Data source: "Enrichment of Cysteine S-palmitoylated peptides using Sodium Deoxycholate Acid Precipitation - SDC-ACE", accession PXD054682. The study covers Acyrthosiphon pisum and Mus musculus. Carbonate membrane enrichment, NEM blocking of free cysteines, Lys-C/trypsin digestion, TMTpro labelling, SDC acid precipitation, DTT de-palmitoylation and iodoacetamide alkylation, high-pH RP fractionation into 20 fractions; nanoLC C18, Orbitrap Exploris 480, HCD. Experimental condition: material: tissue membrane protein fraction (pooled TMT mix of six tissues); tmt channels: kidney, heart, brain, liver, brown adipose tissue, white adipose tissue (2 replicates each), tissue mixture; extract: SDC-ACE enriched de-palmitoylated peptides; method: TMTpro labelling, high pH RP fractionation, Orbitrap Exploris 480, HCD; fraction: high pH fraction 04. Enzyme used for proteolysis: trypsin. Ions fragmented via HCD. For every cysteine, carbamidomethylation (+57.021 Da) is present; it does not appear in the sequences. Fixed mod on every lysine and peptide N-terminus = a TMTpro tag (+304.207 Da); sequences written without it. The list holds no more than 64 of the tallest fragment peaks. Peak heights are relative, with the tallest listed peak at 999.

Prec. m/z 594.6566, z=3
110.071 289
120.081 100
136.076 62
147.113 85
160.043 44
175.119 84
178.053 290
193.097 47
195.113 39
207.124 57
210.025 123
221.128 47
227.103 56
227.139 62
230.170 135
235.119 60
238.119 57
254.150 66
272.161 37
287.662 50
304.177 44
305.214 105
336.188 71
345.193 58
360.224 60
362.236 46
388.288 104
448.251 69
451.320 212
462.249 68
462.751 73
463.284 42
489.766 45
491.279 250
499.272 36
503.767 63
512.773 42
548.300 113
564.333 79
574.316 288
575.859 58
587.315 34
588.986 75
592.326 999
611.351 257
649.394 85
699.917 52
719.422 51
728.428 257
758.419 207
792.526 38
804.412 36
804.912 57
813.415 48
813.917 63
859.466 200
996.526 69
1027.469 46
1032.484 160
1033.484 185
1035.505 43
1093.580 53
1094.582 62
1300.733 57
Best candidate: GETPPHTFCK - very strong, 99%
Modifications: only the fixed ones | Formula: C67[13C]14H126N16[15N]4O22S | Explained intensity: 55% | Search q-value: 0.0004 | Protein's organism: Mus musculus | Order taken from the database: none
Annotated peaks:
110.071 imm(H)
120.081 imm(F)
195.113 internal PP
207.124 internal PH-CO
235.119 internal PH
305.214 intact tag
362.236 b1
451.320 y1
462.249 b6^2
462.751 b6^2 isotope
463.284 a2
489.766 y5-H2O^2
491.279 b2
503.767 b7-H2O^2
512.773 b7^2
564.333 a3
574.316 b3-H2O
588.986 precursor-NH3^3
592.326 b3
611.351 y2
758.419 y3
859.466 y4
996.526 y5
1093.580 y6
1094.582 y6 isotope